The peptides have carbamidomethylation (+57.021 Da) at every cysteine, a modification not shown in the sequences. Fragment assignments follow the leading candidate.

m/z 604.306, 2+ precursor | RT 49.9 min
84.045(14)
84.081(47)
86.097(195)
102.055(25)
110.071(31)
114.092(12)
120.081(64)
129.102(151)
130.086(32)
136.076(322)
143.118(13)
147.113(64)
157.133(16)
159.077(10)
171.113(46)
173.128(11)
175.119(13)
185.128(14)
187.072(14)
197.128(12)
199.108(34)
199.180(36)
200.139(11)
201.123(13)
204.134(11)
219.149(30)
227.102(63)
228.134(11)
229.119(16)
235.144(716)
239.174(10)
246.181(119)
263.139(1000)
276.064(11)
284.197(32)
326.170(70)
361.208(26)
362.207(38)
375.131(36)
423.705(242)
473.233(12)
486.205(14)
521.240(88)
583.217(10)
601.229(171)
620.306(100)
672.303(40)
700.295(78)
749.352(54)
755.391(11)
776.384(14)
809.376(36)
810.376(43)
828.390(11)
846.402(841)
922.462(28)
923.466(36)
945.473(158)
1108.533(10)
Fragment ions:
147.113,y1
246.181,y2
361.208,y3
521.240,y4
620.306,y5
749.352,y6
846.402,y7
423.705,y7^2
945.473,y8
1108.533,y9
263.139,b2
362.207,b3
129.102,y1-H2O
130.086,y1-NH3
828.390,y7-H2O
235.144,a2
197.128,int(VP)
199.108,int(PE-CO)
201.123,int(EV-CO)
227.102,int(PE)
229.119,int(EV)
276.064,int(CD)
326.170,int(VPE)
375.131,int(VCD)
486.205,int(PEVC)
601.229,int(PEVCD)
700.295,int(PEVCDV)
84.045,imm(E-H2O)
84.081,imm(K-NH3)
102.055,imm(E)
136.076,imm(Y)
Peptide matches:
* VYVPEVCDVK, 99%
Mods: only the fixed ones; Backbone bonds with an ion: 9 of 9; Residues whose order the peaks leave open: none

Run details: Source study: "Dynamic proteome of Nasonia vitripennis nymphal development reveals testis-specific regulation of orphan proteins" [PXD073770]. The biological source of the sample is Nasonia vitripennis. Proteins were cut into peptides with trypsin. Analysis was carried out on Q Exactive HF.